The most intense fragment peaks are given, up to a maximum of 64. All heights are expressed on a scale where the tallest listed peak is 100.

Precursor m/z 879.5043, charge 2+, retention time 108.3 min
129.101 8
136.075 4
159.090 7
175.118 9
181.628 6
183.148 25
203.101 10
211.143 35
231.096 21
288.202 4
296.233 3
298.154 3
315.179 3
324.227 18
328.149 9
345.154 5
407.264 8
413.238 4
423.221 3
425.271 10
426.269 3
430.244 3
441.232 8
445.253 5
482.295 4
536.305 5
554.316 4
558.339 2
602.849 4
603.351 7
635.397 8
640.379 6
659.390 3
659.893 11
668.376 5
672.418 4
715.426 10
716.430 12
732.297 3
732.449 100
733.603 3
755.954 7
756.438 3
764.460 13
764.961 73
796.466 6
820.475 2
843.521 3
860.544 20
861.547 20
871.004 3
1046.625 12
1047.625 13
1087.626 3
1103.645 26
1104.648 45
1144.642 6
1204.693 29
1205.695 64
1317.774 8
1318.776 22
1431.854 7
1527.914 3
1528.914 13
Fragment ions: 175.118 (y1), 288.202 (y2), 635.397 (y5), 732.449 (y6), 860.544 (y7), 1046.625 (y8), 1103.645 (y9), 1204.693 (y10), 602.849 (y10²⁺), 1317.774 (y11), 659.390 (y11²⁺), 1527.914 (y13), 764.460 (y13²⁺), 231.096 (b2), 328.149 (b3), 441.232 (b4), 554.316 (b5), 715.426 (y6-NH3), 843.521 (y7-NH3), 820.475 (y14-NH3²⁺), 423.221 (b4-H2O), 536.305 (b5-H2O), 203.101 (a2), 413.238 (a4), 183.148 (internal PL-CO), 211.143 (internal PL), 315.179 (internal WK), 324.227 (internal PLL), 345.154 (internal TGW), 425.271 (internal PLLT), 445.253 (internal PPLH), 482.295 (internal PLLTG), 558.339 (internal PPLHI), 668.376 (internal PLLTGW), 159.090 (Imm-W), 861.547 (y7 isotope), 1047.625 (y8 isotope)
Likeliest peptide: TEPLLTGWKPPLHIR, high, 99%
Modified residues: none; Chemical formula: C83H132N22O20; Calculated mass: 1756.9988 Da; Precursor error: -2.7 ppm; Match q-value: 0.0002; Neutral mass: 1756.994 Da; Cleavage: one end was not made by the enzyme; Order not shown by the fragments: T1-E2, P11-H13

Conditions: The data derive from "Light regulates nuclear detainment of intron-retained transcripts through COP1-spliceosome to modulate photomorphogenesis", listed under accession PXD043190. Source organism: Arabidopsis thaliana. Conditions of this sample: genotype: DCS2 overexpression (YFP tag); treatment: immunoprecipitation bait DCS2 (YFP tag). Protease for the digest: trypsin. The mass spectrometer used was Orbitrap Fusion, with HCD as the fragmentation method.